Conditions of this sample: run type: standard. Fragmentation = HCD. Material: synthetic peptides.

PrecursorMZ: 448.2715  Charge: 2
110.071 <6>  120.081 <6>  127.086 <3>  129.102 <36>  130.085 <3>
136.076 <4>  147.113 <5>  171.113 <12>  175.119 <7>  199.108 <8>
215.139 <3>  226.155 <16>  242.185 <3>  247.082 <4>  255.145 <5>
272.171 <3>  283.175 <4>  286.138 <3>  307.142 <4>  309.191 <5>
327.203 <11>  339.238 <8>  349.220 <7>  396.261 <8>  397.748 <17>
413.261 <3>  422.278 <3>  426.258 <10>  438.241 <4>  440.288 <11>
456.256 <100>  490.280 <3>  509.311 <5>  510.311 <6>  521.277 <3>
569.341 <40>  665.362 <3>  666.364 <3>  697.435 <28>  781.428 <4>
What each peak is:
175.119	y_1 +R
272.171	y_2 +P
456.256	y_4 +PS
569.341	y_5 +L
697.435	y_6 +K
349.220	y_6 2+
397.748	y_7 2+ +P
199.108	b_2 +TP
327.203	b_3 +K
440.288	b_4 +L
255.145	y_2-NH3
438.241	y_4-H2O
309.191	b_3-H2O
422.278	b_4-H2O
171.113	a_2
226.155	internal-PK
242.185	internal-KL
339.238	internal-PKL
Peptide: TPKLPSPR - 99%
Elemental formula: C40H70N12O11 | Precursor error: -0.3 ppm | Backbone bonds with an ion: 6 of 7